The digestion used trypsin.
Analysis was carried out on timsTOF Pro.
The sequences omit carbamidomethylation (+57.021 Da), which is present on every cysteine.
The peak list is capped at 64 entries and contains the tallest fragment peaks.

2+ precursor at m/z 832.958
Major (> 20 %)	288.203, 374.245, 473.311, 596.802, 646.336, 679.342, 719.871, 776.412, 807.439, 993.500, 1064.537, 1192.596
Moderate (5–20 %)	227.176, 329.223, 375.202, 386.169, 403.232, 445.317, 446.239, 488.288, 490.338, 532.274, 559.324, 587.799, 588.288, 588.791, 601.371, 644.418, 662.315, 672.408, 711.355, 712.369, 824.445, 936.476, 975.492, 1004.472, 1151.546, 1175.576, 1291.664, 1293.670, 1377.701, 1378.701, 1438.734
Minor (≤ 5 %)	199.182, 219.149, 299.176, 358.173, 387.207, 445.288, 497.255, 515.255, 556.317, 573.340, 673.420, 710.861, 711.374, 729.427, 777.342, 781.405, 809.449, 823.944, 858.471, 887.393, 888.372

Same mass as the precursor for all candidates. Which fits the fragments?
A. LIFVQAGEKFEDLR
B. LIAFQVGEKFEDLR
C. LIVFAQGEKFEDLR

The answer is LIFVQAGEKFEDLR, option A.

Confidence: 0.99
Assigned peaks:
199.18: a2
227.18: b2
288.20: y2
374.25: b3
375.20: FVQ internal
386.17: QAGE internal
403.23: y3
445.32: a4
446.24: FVQA internal
473.31: b4
488.29: IFVQ internal
497.26: y8(2+)
532.27: y4
587.80: y10-H2O(2+)
588.29: y10-NH3(2+)
596.80: y10(2+)
601.37: b5
644.42: a6
646.34: y11(2+)
662.32: y5-NH3
672.41: b6
679.34: y5
710.86: y12-H2O(2+)
711.36: y12-NH3(2+)
719.87: y12(2+)
729.43: b7
776.41: y13(2+)
807.44: y6
823.94: precursor-H2O(2+)
824.45: precursor-NH3(2+)
858.47: b8
936.48: y7
975.49: y8-H2O
993.50: y8
1064.54: y9
1175.58: y10-NH3
1192.60: y10
1291.66: y11
1377.70: b12
1378.70: b12 isotope
1438.73: y12